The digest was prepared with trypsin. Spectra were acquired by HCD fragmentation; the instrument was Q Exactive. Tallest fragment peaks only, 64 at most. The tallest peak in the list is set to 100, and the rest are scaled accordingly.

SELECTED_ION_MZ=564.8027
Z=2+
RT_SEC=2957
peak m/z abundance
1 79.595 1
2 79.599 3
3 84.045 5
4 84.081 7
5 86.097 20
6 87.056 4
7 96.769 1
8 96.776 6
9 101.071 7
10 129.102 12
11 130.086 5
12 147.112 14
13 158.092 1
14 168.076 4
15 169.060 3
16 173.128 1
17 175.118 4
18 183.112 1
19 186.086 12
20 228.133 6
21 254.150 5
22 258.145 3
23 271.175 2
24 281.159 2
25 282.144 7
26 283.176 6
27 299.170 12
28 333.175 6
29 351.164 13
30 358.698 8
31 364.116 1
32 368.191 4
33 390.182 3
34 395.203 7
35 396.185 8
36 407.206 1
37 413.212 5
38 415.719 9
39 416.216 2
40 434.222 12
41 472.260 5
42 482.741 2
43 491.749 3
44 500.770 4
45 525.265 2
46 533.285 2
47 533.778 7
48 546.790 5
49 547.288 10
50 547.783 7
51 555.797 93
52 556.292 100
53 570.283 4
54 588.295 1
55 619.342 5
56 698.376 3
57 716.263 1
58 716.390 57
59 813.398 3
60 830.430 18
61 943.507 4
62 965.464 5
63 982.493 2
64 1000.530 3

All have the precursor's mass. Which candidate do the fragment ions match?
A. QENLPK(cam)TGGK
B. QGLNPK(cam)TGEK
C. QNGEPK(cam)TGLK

B. Match counts for b and y ions: 5 for A, 17 for B and 5 for C.

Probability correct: 90%
Peak identities:
- y1, 147.11
- y3, 333.18
- y4, 434.22
- y5, 619.34
- y6, 716.39
- y6++, 358.70
- y7, 830.43
- y7++, 415.72
- y8, 943.51
- y8++, 472.26
- y9, 1000.53
- y9++, 500.77
- b2, 186.09
- b3, 299.17
- b4, 413.21
- b9, 982.49
- b9++, 491.75
- y1-H2O, 129.10
- y1-NH3, 130.09
- y2-H2O, 258.15
- y4-H2O, 416.22
- y6-H2O, 698.38
- y7-NH3, 813.40
- y7-NH3++, 407.21
- b2-H2O, 168.08
- b2-NH3, 169.06
- b3-H2O, 281.16
- b3-NH3, 282.14
- b4-H2O, 395.20
- b4-NH3, 396.19
- b9-NH3, 965.46
- b9-H2O++, 482.74
- a1, 101.07
- a2, 158.09
- a3, 271.18
- p-H2O++, 555.80
- p-NH3++, 556.29
- internal LN, 228.13
- internal PK(cam), 283.18
- internal PK(cam)TGE, 570.28
- Imm-E-H2O, 84.05
- Imm-K-NH3, 84.08
- Imm-L/I, 86.10
- Imm-N, 87.06